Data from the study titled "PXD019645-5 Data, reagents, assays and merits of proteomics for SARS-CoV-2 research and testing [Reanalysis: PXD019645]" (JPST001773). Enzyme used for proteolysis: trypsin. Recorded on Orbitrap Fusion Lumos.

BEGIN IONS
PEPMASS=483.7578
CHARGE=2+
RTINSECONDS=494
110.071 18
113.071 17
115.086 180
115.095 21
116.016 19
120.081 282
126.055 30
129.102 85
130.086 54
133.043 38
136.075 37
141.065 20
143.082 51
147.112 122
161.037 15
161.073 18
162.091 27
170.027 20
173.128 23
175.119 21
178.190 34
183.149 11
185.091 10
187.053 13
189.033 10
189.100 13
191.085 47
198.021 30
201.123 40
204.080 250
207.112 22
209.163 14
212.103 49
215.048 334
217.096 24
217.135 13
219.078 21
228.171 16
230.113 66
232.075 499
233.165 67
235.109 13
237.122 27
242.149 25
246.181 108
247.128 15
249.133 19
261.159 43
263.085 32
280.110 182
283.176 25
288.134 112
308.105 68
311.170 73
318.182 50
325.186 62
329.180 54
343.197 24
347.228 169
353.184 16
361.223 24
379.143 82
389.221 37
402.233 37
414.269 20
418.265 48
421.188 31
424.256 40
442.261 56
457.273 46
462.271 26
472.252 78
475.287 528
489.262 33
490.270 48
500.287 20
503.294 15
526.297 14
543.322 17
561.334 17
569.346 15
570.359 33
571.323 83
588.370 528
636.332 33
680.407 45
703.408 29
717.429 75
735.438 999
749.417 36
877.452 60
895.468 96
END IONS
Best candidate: AC[+57.0215]FLGATVK (prob. 99%)
Molecular formula: C43H71N11O12S | Monoisotopic mass: 965.5004 Da | Matched intensity: 69% | Residues the ladder does not order: none
What each peak is:
  735.438 y7
  475.287 y5
  588.370 y6
  232.075 b2
  120.081 imm F
  204.080 a2
  280.110 int(C[+57.0215]F-CO)
  347.228 y3
  147.112 y1
  246.181 y2
  895.468 y8
  129.102 y1-H2O
  379.143 b3
  717.429 y7-H2O
  308.105 int(C[+57.0215]F)
  233.165 int(FL-CO)
  230.113 int(GAT)
  877.452 y8-H2O
  130.086 y1-NH3
  329.180 int(GATV)
  318.182 int(FLG)
  212.103 int(GAT-H2O)
  418.265 y4
  457.273 y5-H2O
  261.159 int(FL)
  201.123 y4-NH3++
  133.043 imm C(cam)
  389.221 int(FLGA)
  570.359 y6-H2O
  421.188 int(C[+57.0215]FL)
  242.149 int(LGA)
  343.197 int(LGAT)
  228.171 y2-H2O